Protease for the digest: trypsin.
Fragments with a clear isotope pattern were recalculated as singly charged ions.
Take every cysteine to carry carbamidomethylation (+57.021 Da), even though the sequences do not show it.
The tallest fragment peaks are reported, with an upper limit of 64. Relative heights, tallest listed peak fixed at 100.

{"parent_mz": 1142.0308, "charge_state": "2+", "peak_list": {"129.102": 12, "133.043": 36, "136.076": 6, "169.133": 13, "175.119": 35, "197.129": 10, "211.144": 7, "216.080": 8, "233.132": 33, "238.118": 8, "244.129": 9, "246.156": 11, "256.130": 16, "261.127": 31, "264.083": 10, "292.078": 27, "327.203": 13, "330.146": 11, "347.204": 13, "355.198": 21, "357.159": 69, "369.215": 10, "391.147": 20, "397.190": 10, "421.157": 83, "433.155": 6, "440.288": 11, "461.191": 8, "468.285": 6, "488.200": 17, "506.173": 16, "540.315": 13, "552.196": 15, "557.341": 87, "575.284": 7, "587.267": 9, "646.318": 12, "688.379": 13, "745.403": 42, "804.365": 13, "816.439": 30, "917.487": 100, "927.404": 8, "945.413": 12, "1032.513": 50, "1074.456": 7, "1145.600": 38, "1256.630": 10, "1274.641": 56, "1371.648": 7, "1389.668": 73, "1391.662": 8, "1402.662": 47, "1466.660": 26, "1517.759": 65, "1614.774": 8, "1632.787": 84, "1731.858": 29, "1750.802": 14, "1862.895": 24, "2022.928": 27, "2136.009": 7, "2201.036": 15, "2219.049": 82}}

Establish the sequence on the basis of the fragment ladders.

Precursor record: m/z 1142.0308 | charge 2+ | neutral mass 2282.047 Da.

Series: y; read from: C-terminus; start: water plus a proton (19.018):
y1 175.119: +156.101 = R
y2 246.156: +71.037 = A
y3 347.204: +101.048 = T
y5 557.341: +210.137 = a gap that fits L/I + P (order open)
y6 688.379: +131.038 = M
y7 745.403: +57.024 = G
y8 816.439: +71.036 = A
y9 917.487: +101.048 = T
y10 1032.513: +115.026 = D
y11 1145.600: +113.087 = L/I
y12 1274.641: +129.041 = E
y13 1389.668: +115.027 = D
y14 1517.759: +128.091 = K
y15 1632.787: +115.028 = D
y16 1731.858: +99.071 = V
y17 1862.895: +131.037 = M
y18 2022.928: +160.033 = C(+57.02)
y19 2136.009: +113.081 = L/I
Gap from the last y ion to MH+: 147.05 = M(+15.99)

Take a proton (1.007) as the start and read the b series from the N-terminus:
b2 261.127: +260.120 = a gap that fits L/I + M(+15.99), or P + Y (order open)
b3 421.157: +160.030 = C(+57.02)
b4 552.196: +131.039 = M

Together the steps give M(ox)LCMVDKDELDTAGM<gap 210.137>TAR, with each open stretch written as its mass. I and L are not distinguished.

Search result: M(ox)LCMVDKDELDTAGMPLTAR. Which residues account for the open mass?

Gap 210.137 -> PL (210.137)
The whole peptide comes to 2282.041 Da, against 2282.047 measured.

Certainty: 0.99
Ions assigned: {"133.043": "imm(C(cam))", "175.119": "y(1)", "197.129": "b(2)-CH4SO", "211.144": "int PL", "233.132": "a(2)", "244.129": "int DK", "246.156": "y(2)", "261.127": "b(2)", "264.083": "int CM-CO", "292.078": "int CM", "347.204": "y(3)", "357.159": "b(3)-CH4SO", "391.147": "int CMV", "421.157": "b(3)", "488.200": "b(4)-CH4SO", "506.173": "int CMVD", "540.315": "y(5)-NH3", "552.196": "b(4)", "557.341": "y(5)", "587.267": "b(5)-CH4SO", "688.379": "y(6)", "745.403": "y(7)", "816.439": "y(8)", "917.487": "y(9)", "945.413": "b(8)-CH4SO", "1032.513": "y(10)", "1074.456": "b(9)-CH4SO", "1145.600": "y(11)", "1256.630": "y(12)-H2O", "1274.641": "y(12)", "1371.648": "y(13)-H2O", "1389.668": "y(13)", "1517.759": "y(14)", "1614.774": "y(15)-H2O", "1632.787": "y(15)", "1731.858": "y(16)", "1862.895": "y(17)", "2022.928": "y(18)", "2136.009": "y(19)"}